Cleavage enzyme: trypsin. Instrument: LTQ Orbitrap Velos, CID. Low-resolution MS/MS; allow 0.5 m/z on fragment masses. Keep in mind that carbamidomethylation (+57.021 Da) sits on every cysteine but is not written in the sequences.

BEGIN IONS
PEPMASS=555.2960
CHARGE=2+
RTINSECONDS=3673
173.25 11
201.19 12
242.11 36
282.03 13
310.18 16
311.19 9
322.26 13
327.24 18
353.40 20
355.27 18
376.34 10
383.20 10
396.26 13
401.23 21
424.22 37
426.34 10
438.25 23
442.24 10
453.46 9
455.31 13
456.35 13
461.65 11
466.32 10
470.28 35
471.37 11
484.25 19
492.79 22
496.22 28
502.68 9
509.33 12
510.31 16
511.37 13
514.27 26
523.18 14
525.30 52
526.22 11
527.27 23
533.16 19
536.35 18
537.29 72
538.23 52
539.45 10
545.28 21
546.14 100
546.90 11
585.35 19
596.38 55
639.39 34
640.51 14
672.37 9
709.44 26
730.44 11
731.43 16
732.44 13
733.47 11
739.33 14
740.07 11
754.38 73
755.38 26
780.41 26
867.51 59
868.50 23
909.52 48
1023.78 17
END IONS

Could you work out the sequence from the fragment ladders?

From precursor m/z 555.2960 and charge 2+, the neutral mass comes to 1108.577 Da.

y series, C-terminal end first, starting from the mass of water plus a proton (19.018):
y2 310.18: +291.16 = a gap consistent with C(+57.02) + M, or K/Q + Y
y3 438.25: +128.07 = K/Q
y4 525.30: +87.05 = S
y5 596.38: +71.08 = A
y6 709.44: +113.06 = L/I
y7 780.41: +70.97 = A
y8 909.52: +129.11 = E
Last y ion to whole peptide (MH+): 200.06 = a gap consistent with A + E, or L/I + S, or T + V

Take a proton (1.007) as the start and read the b series from the N-terminus:
b2 201.19: +200.18 = a gap consistent with A + E, or L/I + S, or T + V
b4 401.23: +200.04 = a gap consistent with A + E, or L/I + S, or T + V
b5 514.27: +113.04 = L/I
b6 585.35: +71.08 = A
b7 672.37: +87.02 = S
Subtracting water and the last b ion from MH+: 419.20 = unidentified residues

These singly charged ions give only part of the sequence: <gap 200.18>EALAS(K/Q)<gap 291.16>. Each L may be isoleucine.

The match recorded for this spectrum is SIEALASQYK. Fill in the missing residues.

SI weighs 200.116, for the gap of 200.18.
YK weighs 291.158, for the gap of 291.16.
Peptide mass: 1108.576 Da (calculated).

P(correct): 0.99
Peaks accounted for: a2 = 173.25, b2 = 201.19, y2 = 310.18, y6^2 = 355.27, b4-H2O = 383.20, b4 = 401.23, y3 = 438.25, y8^2 = 455.31, b5-H2O = 496.22, b5 = 514.27, y4 = 525.30, y4 isotope = 526.22, precursor-H2O^2 = 546.14, b6 = 585.35, y5 = 596.38, b7 = 672.37, y6 = 709.44, y7 = 780.41, y8 = 909.52